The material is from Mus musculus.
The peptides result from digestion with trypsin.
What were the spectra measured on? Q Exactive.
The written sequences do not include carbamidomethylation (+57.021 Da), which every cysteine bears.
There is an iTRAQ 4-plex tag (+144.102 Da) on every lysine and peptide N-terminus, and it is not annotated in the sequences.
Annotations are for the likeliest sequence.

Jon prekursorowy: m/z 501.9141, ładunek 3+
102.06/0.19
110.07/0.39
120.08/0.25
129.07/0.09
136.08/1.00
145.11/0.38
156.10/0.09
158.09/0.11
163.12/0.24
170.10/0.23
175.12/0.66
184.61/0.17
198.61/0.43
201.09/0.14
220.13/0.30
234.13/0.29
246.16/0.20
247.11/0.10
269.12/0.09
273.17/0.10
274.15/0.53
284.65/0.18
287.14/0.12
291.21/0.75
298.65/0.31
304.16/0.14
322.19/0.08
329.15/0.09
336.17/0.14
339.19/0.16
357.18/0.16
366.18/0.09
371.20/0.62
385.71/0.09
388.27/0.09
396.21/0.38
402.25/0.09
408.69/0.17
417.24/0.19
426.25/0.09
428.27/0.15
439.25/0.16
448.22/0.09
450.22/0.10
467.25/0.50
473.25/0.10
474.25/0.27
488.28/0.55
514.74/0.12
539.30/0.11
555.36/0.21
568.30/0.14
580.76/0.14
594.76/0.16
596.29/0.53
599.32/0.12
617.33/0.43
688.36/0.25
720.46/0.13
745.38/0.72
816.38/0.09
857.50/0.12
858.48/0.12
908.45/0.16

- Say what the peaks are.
  * 175.12 = y1 +R
* 304.16 = y2 +E
* 417.24 = y3 +L
* 488.28 = y4 +A
* 617.33 = y5 +E
* 688.36 = y6 +A
* 745.38 = y7 +G
* 908.45 = y8 +Y
* 339.19 = b2 +GH
* 170.10 = b2^2
* 396.21 = b3 +G
* 198.61 = b3^2
* 467.25 = b4 +A
* 234.13 = b4^2
* 596.29 = b5 +E
* 298.65 = b5^2
* 816.38 = b7 +YG
* 408.69 = b7^2
* 158.09 = y1-NH3
* 287.14 = y2-NH3
* 599.32 = y5-H2O
* 439.25 = a4
* 568.30 = a5
* 129.07 = internal GA
* 201.09 = internal AE
* 329.15 = internal GAEA
* 102.06 = imm. E
* 110.07 = imm. H
* 136.08 = imm. Y
* 145.11 = cleaved tag

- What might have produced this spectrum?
  GHGAEYGAEALER
Match confidence: 99%
Next best: -